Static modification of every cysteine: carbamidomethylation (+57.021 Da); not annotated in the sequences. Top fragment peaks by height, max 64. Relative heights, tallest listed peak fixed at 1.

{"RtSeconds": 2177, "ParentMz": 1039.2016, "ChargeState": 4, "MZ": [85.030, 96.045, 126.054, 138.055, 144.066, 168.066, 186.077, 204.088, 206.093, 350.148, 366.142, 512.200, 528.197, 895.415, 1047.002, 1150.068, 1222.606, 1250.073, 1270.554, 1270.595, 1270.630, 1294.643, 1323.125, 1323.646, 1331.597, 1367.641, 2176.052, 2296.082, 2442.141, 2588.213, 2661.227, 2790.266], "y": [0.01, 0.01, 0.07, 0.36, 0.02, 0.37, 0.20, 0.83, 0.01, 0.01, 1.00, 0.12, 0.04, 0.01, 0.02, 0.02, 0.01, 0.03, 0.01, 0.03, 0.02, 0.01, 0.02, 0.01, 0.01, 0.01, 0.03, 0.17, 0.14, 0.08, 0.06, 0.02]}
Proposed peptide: none found
Neutral mass: 4152.777 Da

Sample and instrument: Sample: Schistosoma haematobium. The sample: run type: fraction series; strain: Egyptian strain; extract: OFFGEL fraction, trypsin digest; fraction: 11. The peptides result from digestion with trypsin. The instrument used was TripleTOF 5600.